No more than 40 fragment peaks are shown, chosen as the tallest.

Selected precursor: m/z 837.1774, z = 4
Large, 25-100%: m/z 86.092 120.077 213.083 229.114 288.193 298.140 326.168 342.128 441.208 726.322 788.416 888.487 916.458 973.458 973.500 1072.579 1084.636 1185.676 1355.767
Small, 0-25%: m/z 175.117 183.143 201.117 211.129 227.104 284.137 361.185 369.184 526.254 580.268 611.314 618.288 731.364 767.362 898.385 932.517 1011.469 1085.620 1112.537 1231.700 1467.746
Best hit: VEPIPWNQAEGDLTPDEVVALVGQGLQEGER
Posterior probability: 60%
Labelled peaks:
y1 175.117
b2 229.114
b3 326.168
y3 361.185
y5 618.288
y6 731.364
y8 916.458
y9 973.458

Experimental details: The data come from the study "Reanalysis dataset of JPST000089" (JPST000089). The sample was obtained from Homo sapiens. Experimental condition: strain: TIG-120; material: dermal fibroblast cells. Protein cleavage by trypsin. Instrument for these spectra: TripleTOF 5600.